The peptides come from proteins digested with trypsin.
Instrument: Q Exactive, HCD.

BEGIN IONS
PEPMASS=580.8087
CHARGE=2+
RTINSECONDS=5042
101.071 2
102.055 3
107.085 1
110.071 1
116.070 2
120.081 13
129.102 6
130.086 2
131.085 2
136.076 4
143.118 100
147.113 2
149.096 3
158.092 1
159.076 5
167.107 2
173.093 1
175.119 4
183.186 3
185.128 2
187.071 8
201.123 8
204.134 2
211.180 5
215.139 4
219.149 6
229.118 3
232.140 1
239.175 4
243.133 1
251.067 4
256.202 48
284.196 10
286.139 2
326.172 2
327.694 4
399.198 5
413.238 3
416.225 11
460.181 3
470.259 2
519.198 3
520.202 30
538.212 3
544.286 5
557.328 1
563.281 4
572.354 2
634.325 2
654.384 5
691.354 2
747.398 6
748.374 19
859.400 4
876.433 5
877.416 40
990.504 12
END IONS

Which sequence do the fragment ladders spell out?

Given a precursor m/z of 580.8087 and a charge of 2+, the neutral mass equals 1159.603 Da.

y ladder, read from the C-terminal end, beginning with water plus a proton (19.018):
y1 175.119: +156.101 = R
y2 232.140: +57.021 = G
y4 416.225: +184.085 = a gap that could be P + S
y5 544.286: +128.061 = Q
y6 691.354: +147.068 = F
y7 748.374: +57.020 = G
y8 877.416: +129.042 = E
y9 990.504: +113.088 = L/I
Final y -> MH+: 170.11 = L/I with the terminal +57.02

b fragments, read from the N-terminus, starting with one proton (1.007):
b? 284.196: +283.189 = a gap of unknown composition
b? 413.238: +129.042 = E
b? 470.259: +57.021 = G

Sequence with mass gaps: (+57.02)-LLEGFQ[184.085 Da]GR. Read L as L or I.

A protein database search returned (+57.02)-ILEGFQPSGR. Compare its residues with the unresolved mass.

184.085 Da is PS, whose residues add up to 184.085.
Total: 1159.599 Da calculated, 1159.603 Da from the precursor.

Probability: 85%
Peaks accounted for: 101.071 (immonium Q); 102.055 (immonium E); 120.081 (immonium F); 143.118 (a1); 158.092 (y1-NH3); 159.076 (int(EG-CO)); 175.119 (y1); 187.071 (int(EG)); 215.139 (int(LE-CO)); 232.140 (y2); 243.133 (int(LE)); 256.202 (a2); 284.196 (b2); 399.198 (y4-NH3); 413.238 (b3); 416.225 (y4); 470.259 (b4); 544.286 (y5); 691.354 (y6); 748.374 (y7); 859.400 (y8-H2O); 877.416 (y8); 990.504 (y9)